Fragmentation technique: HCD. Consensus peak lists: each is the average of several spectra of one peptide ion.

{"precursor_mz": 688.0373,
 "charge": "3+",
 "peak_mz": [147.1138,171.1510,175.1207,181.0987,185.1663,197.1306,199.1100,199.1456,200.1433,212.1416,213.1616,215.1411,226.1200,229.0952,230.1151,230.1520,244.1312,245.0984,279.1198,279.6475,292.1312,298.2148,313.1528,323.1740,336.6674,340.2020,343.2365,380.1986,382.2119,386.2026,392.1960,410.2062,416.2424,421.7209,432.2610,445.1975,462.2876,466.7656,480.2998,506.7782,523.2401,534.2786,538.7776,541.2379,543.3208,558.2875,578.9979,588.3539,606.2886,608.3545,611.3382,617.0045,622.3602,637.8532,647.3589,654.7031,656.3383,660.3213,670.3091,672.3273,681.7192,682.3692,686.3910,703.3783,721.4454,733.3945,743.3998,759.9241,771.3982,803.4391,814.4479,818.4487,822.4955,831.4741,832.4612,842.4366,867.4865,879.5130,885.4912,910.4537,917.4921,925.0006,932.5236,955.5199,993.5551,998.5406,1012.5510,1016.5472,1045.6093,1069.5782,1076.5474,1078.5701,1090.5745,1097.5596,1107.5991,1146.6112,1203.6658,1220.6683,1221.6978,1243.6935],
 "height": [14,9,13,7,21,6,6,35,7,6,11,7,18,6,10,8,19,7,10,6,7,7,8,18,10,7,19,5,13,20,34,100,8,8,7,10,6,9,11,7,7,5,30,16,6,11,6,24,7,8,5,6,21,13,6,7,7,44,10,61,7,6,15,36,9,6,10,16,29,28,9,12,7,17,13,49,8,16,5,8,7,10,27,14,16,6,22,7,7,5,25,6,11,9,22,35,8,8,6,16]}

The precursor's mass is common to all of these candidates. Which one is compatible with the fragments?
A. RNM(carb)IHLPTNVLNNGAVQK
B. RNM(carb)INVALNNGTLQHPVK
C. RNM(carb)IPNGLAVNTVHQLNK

Choose B, RNM(carb)INVALNNGTLQHPVK. Looking at matched b and y ions, we get 4 for A, 21 for B and 5 for C.

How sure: firm, 99%
Labelled peaks:
147.1138: y1
343.2365: y3
480.2998: y4
608.3545: y5
721.4454: y6
822.4955: y7
879.5130: y8
993.5551: y9
1107.5991: y10
1220.6683: y11
445.1975: b3
558.2875: b4
279.6475: b4²⁺
672.3273: b5
336.6674: b5²⁺
771.3982: b6
386.2026: b6²⁺
842.4366: b7
421.7209: b7²⁺
955.5199: b8
1069.5782: b9
462.2876: y4-H2O
1090.5745: y10-NH3
1203.6658: y11-NH3
637.8532: y12-NH3²⁺
743.3998: a6
814.4479: a7
682.3692: p-NH3³⁺